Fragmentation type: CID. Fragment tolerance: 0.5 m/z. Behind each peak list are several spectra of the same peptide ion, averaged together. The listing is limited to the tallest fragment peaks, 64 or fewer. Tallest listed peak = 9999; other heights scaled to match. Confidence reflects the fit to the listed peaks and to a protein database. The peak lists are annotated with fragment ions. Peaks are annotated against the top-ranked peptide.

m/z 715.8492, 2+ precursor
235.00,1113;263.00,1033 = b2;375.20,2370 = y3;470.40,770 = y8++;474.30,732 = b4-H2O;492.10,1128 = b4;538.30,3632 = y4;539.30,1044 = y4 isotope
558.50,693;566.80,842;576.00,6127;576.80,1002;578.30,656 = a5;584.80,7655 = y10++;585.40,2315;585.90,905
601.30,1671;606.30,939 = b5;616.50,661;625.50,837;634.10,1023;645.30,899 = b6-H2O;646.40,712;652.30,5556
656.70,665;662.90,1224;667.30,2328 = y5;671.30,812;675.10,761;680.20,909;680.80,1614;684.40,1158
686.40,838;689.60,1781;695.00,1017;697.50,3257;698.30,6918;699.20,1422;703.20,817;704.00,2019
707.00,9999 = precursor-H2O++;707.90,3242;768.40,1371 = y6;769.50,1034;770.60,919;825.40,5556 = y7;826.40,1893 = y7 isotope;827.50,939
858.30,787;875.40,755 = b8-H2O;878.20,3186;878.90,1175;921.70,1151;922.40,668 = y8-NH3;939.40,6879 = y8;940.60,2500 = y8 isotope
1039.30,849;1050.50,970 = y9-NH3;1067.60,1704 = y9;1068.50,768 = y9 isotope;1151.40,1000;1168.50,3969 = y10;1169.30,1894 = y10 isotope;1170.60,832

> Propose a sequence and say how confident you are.
YVTQNGTEYSIR
Conf.: near certain

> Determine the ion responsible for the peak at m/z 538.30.
The annotation at m/z 538.30 is y4, which stands for the last 4 residues (YSIR), charge 1+.